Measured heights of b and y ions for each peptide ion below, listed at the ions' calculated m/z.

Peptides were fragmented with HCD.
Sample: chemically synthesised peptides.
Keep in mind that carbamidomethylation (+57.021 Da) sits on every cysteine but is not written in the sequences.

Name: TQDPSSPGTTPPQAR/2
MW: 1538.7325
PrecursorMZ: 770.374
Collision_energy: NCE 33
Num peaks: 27
175.119 3 y1
230.114 27 b2
246.156 2 y2
345.140 37 b3
374.215 1 y3
442.193 2 b4
462.749 14 y9²⁺
471.267 4 y4
506.265 7 y10²⁺
529.225 2 b5
549.781 1 y11²⁺
568.320 54 y5
616.257 13 b6
655.820 5 y13²⁺
669.368 13 y6
713.310 1 b7
719.850 1 y14²⁺
770.416 7 y7
827.437 9 y8
871.379 1 b9
924.490 100 y9
972.427 3 b10
1011.522 13 y10
1098.554 9 y11
1195.607 48 y12
1294.591 1 b13
1310.634 21 y13

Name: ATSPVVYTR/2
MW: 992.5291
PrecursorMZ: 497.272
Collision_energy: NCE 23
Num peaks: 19
173.092 15 b2
175.119 1 y1
260.124 2 b3
276.167 3 y2
319.187 2 y5²⁺
357.177 1 b4
367.713 100 y6²⁺
411.229 92 y7²⁺
439.230 14 y3
456.245 2 b5
461.753 2 y8²⁺
538.298 18 y4
555.314 1 b6
637.367 8 y5
718.377 1 b7
734.420 36 y6
819.425 1 b8
821.452 25 y7
922.499 1 y8

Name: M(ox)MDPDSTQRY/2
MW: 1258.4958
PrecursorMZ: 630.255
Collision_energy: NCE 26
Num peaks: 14
182.081 4 y1
279.083 35 b2
338.182 3 y2
394.110 42 b3
433.704 12 y7²⁺
466.241 2 y3
491.217 3 y8²⁺
539.718 3 b9²⁺
567.289 5 y4
654.321 13 y5
769.348 4 y6
866.400 100 y7
981.427 43 y8
1112.468 5 y9

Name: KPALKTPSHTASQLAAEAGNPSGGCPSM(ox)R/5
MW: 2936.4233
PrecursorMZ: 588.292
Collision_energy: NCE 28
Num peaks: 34
175.119 10 y1
226.155 4 b2
253.623 15 y4²⁺
333.639 3 y5²⁺
362.149 3 y6²⁺
407.231 2 b12³⁺
409.186 4 y3
449.917 12 b13³⁺
482.702 39 y9²⁺
487.612 6 b14³⁺
506.239 73 y4
511.291 9 b15³⁺
534.970 8 b16³⁺
538.371 3 b5
568.235 3 y11²⁺
577.984 4 b17³⁺
601.664 3 b18³⁺
603.753 3 y12²⁺
610.343 12 b12²⁺
620.671 3 b19³⁺
666.270 4 y5
674.373 100 b13²⁺
723.291 11 y6
730.915 51 b14²⁺
766.433 36 b15²⁺
780.313 36 y7
801.952 23 b16²⁺
843.392 2 y25³⁺
866.473 15 b17²⁺
867.345 8 y8
901.992 6 b18²⁺
930.502 9 b19²⁺
964.398 26 y9
987.524 9 b20²⁺

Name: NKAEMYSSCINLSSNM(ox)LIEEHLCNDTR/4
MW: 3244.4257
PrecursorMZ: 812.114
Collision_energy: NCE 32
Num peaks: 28
175.119 37 y1
243.145 8 b2
276.167 100 y2
314.182 9 b3
391.194 35 y3
443.225 31 b4
458.209 11 y7²⁺
536.215 7 b9²⁺
574.265 32 b5
587.251 9 y9²⁺
643.793 12 y10²⁺
665.267 46 y5
706.321 14 b12²⁺
737.329 29 b6
778.351 33 y6
824.361 14 b7
830.875 19 y13²⁺
915.410 38 y7
917.907 46 y15²⁺
974.449 19 y16²⁺
980.434 10 b17²⁺
1031.470 22 y17²⁺
1044.453 32 y8
1044.468 32 y26³⁺
1071.423 18 b9
1173.495 40 y9
1286.579 18 y10
1399.663 12 y11

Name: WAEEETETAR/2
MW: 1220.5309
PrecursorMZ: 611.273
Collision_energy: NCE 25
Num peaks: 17
175.119 5 y1
246.156 6 y2
258.124 54 b2
347.204 14 y3
387.166 18 b3
476.246 16 y4
482.715 3 y8²⁺
516.209 8 b4
518.233 1 y9²⁺
577.294 41 y5
645.251 4 b5
706.337 35 y6
746.299 1 b6
835.379 46 y7
875.342 1 b7
964.422 100 y8
1035.459 43 y9

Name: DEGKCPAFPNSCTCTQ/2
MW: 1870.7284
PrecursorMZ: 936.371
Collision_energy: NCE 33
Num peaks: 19
147.076 75 y1
245.077 24 b2
248.124 98 y2
302.098 9 b3
408.155 39 y3
430.193 26 b4
501.721 3 b9²⁺
590.224 90 b5
602.259 4 b11²⁺
669.233 9 y5
687.277 12 b6
756.265 10 y6
758.314 31 b7
905.382 86 b8
967.361 100 y8
1114.429 14 y9
1116.478 10 b10
1203.510 5 b11
1282.519 5 y11

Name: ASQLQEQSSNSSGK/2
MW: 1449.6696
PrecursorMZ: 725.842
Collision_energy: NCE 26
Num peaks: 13
204.134 21 y2
287.135 55 b3
291.166 16 y3
400.219 29 b4
528.278 22 b5
579.273 30 y6
646.807 25 y12²⁺
666.305 47 y7
690.323 17 y13²⁺
794.364 27 y8
923.406 94 y9
1051.465 100 y10
1164.549 56 y11

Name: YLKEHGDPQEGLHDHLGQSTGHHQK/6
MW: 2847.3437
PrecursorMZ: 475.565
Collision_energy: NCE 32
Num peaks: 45
138.082 2 y3³⁺
147.113 33 y1
206.619 24 y3²⁺
275.148 5 y4²⁺
275.171 18 y2
277.155 25 b2
281.805 4 b7³⁺
303.659 12 y5²⁺
327.162 4 y9³⁺
336.179 8 b5²⁺
354.183 11 y6²⁺
356.842 3 b9³⁺
364.856 8 y10³⁺
397.699 32 y7²⁺
410.543 12 y11³⁺
412.230 46 y3
422.203 100 b7²⁺
448.885 11 y12³⁺
461.728 11 y8²⁺
470.730 40 b8²⁺
490.239 70 y9²⁺
494.571 49 y13³⁺
502.244 54 b13³⁺
532.266 22 y14³⁺
534.292 6 b4
534.759 33 b9²⁺
546.781 19 y10²⁺
549.289 14 y4
551.273 47 y15³⁺
586.273 20 b15³⁺
594.287 26 y16³⁺
599.280 10 b10²⁺
606.311 28 y5
615.310 22 y11²⁺
627.791 9 b11²⁺
642.975 5 b17³⁺
669.324 16 y18³⁺
672.824 16 y12²⁺
707.358 14 y6
741.353 11 y13²⁺
794.390 29 y7
810.376 11 b14²⁺
843.400 42 b7
979.470 14 y9
1092.554 3 y10

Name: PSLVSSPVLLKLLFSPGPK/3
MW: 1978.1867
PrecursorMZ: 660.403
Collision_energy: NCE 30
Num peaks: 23
147.113 13 y1
185.092 40 b2
244.166 12 y2
298.176 46 b3
397.245 25 b4
398.240 36 y4
484.277 11 b5
485.272 18 y5
493.805 14 y9²⁺
617.892 11 b12²⁺
632.340 36 y6
704.950 31 y13²⁺
745.424 40 y7
748.466 27 y14²⁺
767.430 16 b8
791.982 100 y15²⁺
841.516 77 y16²⁺
858.508 65 y8
898.058 74 y17²⁺
941.574 86 y18²⁺
986.603 25 y9
1099.687 13 y10
1408.893 12 y13

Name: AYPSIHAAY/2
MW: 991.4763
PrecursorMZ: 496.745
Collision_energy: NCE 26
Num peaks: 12
182.081 23 y1
235.108 14 b2
253.118 4 y2
324.155 1 y3
370.690 2 b7²⁺
379.695 100 y7²⁺
461.214 5 y4
574.298 2 y5
661.330 4 y6
740.373 3 b7
758.383 60 y7
811.410 3 b8